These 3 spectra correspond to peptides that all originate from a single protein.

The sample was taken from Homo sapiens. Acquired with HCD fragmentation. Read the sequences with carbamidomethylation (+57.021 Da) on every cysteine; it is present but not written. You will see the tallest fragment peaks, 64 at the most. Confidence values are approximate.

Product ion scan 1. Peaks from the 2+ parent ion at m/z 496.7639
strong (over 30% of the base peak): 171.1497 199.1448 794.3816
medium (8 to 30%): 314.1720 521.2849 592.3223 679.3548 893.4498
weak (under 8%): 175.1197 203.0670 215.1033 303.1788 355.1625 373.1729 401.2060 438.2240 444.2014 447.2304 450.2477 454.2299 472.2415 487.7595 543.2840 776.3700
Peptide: VVDSAAFQR (99%)
Fragment ions: 171.1497: a2 | 175.1197: y1 | 199.1448: b2 | 203.0670: internal DS | 215.1033: internal VD | 303.1788: y2 | 314.1720: b3 | 373.1729: internal VDSA | 401.2060: b4 | 438.2240: y8-H2O 2+ | 447.2304: y8 2+ | 450.2477: y3 | 454.2299: b5-H2O | 472.2415: b5 | 487.7595: parent-H2O 2+ | 521.2849: y4 | 543.2840: b6 | 592.3223: y5 | 679.3548: y6 | 776.3700: y7-H2O | 794.3816: y7 | 893.4498: y8

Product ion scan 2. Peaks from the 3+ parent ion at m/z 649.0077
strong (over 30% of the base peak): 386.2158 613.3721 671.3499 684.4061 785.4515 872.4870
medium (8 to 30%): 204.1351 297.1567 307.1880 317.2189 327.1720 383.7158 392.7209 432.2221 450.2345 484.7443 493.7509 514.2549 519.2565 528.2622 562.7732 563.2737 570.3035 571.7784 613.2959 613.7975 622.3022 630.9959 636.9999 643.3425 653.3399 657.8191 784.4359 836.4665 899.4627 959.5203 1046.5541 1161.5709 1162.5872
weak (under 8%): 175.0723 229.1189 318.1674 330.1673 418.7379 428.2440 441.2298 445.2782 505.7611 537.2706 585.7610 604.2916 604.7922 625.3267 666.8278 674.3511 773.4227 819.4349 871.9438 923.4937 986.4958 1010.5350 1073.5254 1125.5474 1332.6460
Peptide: RSAAPSTLDSSSTAPAQLGK (99%)
Fragment ions: 175.0723: internal SS | 204.1351: y2 | 229.1189: internal LD | 297.1567: internal PAQ | 307.1880: y6 2+ | 317.2189: y3 | 327.1720: b7-H2O 2+ | 330.1673: internal TLD | 383.7158: b8-H2O 2+ | 386.2158: b4 | 392.7209: b8 2+ | 441.2298: b9-H2O 2+ | 445.2782: y4 | 450.2345: b9 2+ | 484.7443: b10-H2O 2+ | 493.7509: b10 2+ | 514.2549: internal PSTLD | 528.2622: b11-H2O 2+ | 537.2706: b11 2+ | 570.3035: b6 | 571.7784: b12-H2O 2+ | 613.3721: y6 | 622.3022: b13-H2O 2+ | 653.3399: b7-H2O | 657.8191: b14-H2O 2+ | 666.8278: b14 2+ | 671.3499: b7 | 684.4061: y7 | 784.4359: b8 | 785.4515: y8 | 872.4870: y9 | 899.4627: b9 | 959.5203: y10 | 986.4958: b10 | 1046.5541: y11 | 1073.5254: b11 | 1161.5709: y12 | 1332.6460: b14

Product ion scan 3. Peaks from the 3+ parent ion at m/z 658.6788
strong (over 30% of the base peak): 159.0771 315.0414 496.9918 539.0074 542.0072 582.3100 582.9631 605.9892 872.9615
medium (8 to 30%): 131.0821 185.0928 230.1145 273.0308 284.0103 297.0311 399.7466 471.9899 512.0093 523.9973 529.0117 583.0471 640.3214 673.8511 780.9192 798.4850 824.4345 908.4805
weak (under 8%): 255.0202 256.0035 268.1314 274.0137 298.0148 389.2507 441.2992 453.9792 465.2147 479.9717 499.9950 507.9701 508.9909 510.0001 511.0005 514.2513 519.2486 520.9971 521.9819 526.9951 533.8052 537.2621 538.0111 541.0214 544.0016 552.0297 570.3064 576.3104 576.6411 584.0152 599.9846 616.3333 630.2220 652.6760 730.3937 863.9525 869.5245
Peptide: SAAPSTLDSSSTAPAQLGKKG (99%)
Fragment ions: 131.0821: a2 | 159.0771: b2 | 230.1145: b3 | 389.2507: y4 | 399.7466: y8 2+ | 514.2513: internal PSTLD | 582.3100: y18 3+ | 605.9892: y19 3+ | 616.3333: y13 2+ | 652.6760: parent-H2O 3+ | 673.8511: y14 2+ | 730.3937: y15 2+ | 780.9192: y16 2+ | 798.4850: y8 | 824.4345: y17 2+ | 863.9525: y18-H2O 2+ | 869.5245: y9 | 872.9615: y18 2+ | 908.4805: y19 2+

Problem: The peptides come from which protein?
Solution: Signal recognition particle receptor subunit beta (SRPRB, Q9Y5M8).

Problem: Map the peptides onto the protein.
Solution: VVDSAAFQR (142-150), RSAAPSTLDSSSTAPAQLGK (208-227), SAAPSTLDSSSTAPAQLGKKG (209-229).

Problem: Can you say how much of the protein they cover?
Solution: They account for 31 of the protein's 271 residues (11%).